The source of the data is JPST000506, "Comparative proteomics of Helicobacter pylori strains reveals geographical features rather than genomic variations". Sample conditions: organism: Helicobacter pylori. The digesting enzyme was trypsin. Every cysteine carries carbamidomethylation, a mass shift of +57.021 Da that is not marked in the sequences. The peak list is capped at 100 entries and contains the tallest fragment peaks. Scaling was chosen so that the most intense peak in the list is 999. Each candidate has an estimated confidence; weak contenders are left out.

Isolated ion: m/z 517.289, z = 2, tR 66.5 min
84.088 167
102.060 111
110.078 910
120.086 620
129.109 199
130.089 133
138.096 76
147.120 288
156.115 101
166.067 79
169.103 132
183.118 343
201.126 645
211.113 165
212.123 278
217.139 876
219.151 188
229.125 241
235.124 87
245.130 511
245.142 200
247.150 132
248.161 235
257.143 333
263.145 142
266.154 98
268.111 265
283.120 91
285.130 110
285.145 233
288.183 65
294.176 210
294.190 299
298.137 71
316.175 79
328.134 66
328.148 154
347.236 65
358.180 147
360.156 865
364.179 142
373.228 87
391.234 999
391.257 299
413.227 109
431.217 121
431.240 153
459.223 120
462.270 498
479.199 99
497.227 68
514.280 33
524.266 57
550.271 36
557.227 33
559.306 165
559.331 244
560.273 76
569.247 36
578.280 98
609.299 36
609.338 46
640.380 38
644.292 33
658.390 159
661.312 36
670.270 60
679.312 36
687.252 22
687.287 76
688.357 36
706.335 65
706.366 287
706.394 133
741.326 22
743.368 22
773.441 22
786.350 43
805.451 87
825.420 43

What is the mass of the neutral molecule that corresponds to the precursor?
1032.563 Da, obtained as 2 × (m/z − 1.00728).

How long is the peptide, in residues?
9 residues in total.

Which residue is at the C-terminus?
K (lysine).

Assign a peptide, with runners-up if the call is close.
EVFVPAPFK
ID confidence: 99%
Other possibilities: none close

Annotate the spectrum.
130.089 y1-NH3+ | 201.126 a2+ | 211.113 b2-H2O+ | 229.125 b2+ | 266.154 PAP internal | 294.176 y2+ | 358.180 b3-H2O+ | 373.228 y3-H2O+ | 391.234 y3+ | 462.270 y4+ | 559.331 y5+ | 658.390 y6+ | 805.451 y7+

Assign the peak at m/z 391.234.
That's y3+ at m/z 391.234, in other words the last 3 residues (PFK), charge 1+.